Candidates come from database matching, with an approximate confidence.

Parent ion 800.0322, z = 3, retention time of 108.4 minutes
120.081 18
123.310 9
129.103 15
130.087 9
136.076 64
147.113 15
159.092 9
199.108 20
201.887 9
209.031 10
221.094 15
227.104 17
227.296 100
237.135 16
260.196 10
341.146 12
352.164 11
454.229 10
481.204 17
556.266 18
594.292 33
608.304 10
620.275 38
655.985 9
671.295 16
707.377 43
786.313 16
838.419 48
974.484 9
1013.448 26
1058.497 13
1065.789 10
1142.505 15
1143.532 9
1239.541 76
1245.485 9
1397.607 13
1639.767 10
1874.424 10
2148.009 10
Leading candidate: VHDQ[Deamidated]ILMYGTPENLDDFC[Methylthio]LK
Reliability: confident, 99%
PTMs: deamidation on Q4 and methylthio (MMTS) blocking on C18
Formula: C105H160N24O34S3
Calculated mass: 2397.0691 Da
Explained intensity: 73%
Backbone bonds with an ion: 16 of 19
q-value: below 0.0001
Order not fixed by the main ion series: V1-H2, N13-L14, F17-C18
Labelled peaks: 120.081: Imm-F, 129.103: y1-H2O, 130.087: y1-NH3, 136.076: Imm-Y, 147.113: y1, 199.108: int. TP, 221.094: int. YG, 227.104: int. PE, 237.135: b2, 260.196: y2, 341.146: int. PEN, 352.164: b3, 454.229: int. PENL, 481.204: b4, 556.266: y4, 594.292: b5, 620.275: y10^2, 671.295: y5, 707.377: b6, 786.313: y6, 838.419: b7, 1013.448: y8, 1058.497: b9, 1142.505: y9, 1239.541: y10, 1397.607: y12

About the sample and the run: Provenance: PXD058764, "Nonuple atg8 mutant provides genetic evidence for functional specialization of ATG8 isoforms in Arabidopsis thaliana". Taxonomy: Arabidopsis thaliana. Conditions of this sample: strain: Col-0; material: seedlings, 7-day-old; extract: streptavidin pull-down of biotinylated proteins, on-bead trypsin digest. Proteins were cut into peptides with trypsin. Run on Orbitrap Exploris 480, fragmented with HCD.